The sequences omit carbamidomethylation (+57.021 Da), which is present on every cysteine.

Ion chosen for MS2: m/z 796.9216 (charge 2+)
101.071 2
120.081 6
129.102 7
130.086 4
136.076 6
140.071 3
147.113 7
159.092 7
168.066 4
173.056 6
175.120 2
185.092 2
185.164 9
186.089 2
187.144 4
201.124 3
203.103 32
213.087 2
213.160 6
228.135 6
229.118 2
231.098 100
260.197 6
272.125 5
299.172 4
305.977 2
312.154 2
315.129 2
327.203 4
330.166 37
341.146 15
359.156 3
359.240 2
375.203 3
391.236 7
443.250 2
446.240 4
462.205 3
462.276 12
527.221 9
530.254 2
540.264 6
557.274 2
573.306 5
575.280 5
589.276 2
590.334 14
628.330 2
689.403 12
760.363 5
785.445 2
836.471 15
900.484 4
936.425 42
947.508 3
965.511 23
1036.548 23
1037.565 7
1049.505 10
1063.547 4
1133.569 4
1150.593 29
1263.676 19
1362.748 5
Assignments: {"147.11": "y(1) +K", "260.20": "y(2) +L", "391.24": "y(3) +M", "462.28": "y(4) +A", "590.33": "y(5) +Q", "689.40": "y(6) +V", "836.47": "y(7) +F", "965.51": "y(8) +E", "1036.55": "y(9) +A", "1150.59": "y(10) +N", "1263.68": "y(11) +L", "1362.75": "y(12) +V", "231.10": "b(2) +TE", "330.17": "b(3) +V", "443.25": "b(4) +L", "628.33": "b(6) +NA", "129.10": "y(1)-H2O", "130.09": "y(1)-NH3", "573.31": "y(5)-NH3", "947.51": "y(8)-H2O", "1133.57": "y(10)-NH3", "213.09": "b(2)-H2O", "312.15": "b(3)-H2O", "540.26": "b(5)-NH3", "203.10": "a(2)", "185.16": "int(VL-CO)", "186.09": "int(NA)", "201.12": "int(EV-CO)", "213.16": "int(VL)", "228.14": "int(LN)", "229.12": "int(EV)", "299.17": "int(LNA)", "315.13": "int(NAE)", "327.20": "int(VLN)", "375.20": "int(FVQ)", "446.24": "int(FVQA)", "101.07": "Imm-Q", "120.08": "Imm-F"}
Likeliest peptide: TEVLNAEFVQAMLK
How sure: high, 99%
Other candidates: nothing close
Mods: none; Formula: C71H117N17O22S; Mass error: +0.4 ppm; Intensity explained: 73%; Bonds covered: 12 of 13; Organism: Clostridioides difficile; Precursor neutral mass: 1591.829 Da; Order not shown by the fragments: T1-E2

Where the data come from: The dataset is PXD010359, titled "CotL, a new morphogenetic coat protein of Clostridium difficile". Sample: Clostridioides difficile 630. The sample: strain: 630; material: spores; extract: total spore proteins, urea 8 M. Digestion protease: trypsin. The mass spectrometer used was Q Exactive HF, with HCD as the fragmentation method.